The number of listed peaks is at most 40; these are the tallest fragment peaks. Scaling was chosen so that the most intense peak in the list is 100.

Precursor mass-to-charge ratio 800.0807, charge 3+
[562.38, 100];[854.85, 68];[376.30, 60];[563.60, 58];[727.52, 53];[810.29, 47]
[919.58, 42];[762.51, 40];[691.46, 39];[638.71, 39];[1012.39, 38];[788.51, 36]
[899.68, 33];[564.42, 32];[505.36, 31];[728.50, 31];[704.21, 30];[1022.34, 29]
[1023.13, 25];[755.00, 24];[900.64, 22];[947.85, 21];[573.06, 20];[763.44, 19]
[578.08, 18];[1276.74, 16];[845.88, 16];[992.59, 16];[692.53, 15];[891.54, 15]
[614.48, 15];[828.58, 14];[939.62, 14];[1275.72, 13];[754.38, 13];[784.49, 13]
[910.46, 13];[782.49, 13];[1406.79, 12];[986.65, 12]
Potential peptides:
1. [TMT6plex]-GDVLITASTGMMTEAEGEK[TMT6plex] - very strong
PTMs: a TMT 6/10/11-plex tag on the N-terminus and a TMT 6/10/11-plex tag on K19
Chemical formula: C95[13C]8H174N22[15N]2O36S2
Precursor mass error: +1.2 ppm
Bond coverage: 14 of 18
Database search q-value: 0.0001
Source protein: Calpain-7 (CAPN7, Q9Y6W3)
Protein positions: 433-451
Order not fixed by the main ion series: G1-L4, T9-G10
Assigned peaks:
[562.38, 100] <y3>;[854.85, 68] <b15++>;[376.30, 60] <y1>;[563.60, 58] <n/a>;[727.52, 53] <b5>;[810.29, 47] <n/a>
[919.58, 42] <n/a>;[762.51, 40] <y5>;[691.46, 39] <y4>;[638.71, 39] <b11++>;[1012.39, 38] <b18++>;[788.51, 36] <n/a>
[899.68, 33] <b7>;[564.42, 32] <n/a>;[505.36, 31] <y2>;[728.50, 31] <b5 M+1>;[704.21, 30] <b12++>;[1022.34, 29] <n/a>
[1023.13, 25] <n/a>;[755.00, 24] <n/a>;[900.64, 22] <b7 M+1>;[947.85, 21] <b17++>;[573.06, 20] <b10++>;[763.44, 19] <y5 M+1>
[578.08, 18] <n/a>;[1276.74, 16] <n/a>;[845.88, 16] <n/a>;[992.59, 16] <y7>;[692.53, 15] <y4 M+1>;[891.54, 15] <y6>
[614.48, 15] <b4>;[828.58, 14] <b6>;[939.62, 14] <n/a>;[1275.72, 13] <b11>;[754.38, 13] <b13++>;[784.49, 13] <n/a>
[910.46, 13] <n/a>;[782.49, 13] <n/a>;[1406.79, 12] <b12>;[986.65, 12] <b8>

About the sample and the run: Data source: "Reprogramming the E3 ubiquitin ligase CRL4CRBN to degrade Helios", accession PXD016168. Organism: Homo sapiens. Recorded for this sample: run type: fraction series; strain: Jurkat; material: cells; health: T-cell acute lymphoblastic leukemia cell line; time: 4 hours; tmt channels: vehicle (DMSO) x3, ALV1 1 µM, ALV2 1 µM; fraction: 14. Digestion was done with trypsin. Instrument used: Orbitrap Fusion Lumos. Fragmentation used: CID. Fragment m/z values are accurate only to about 0.5.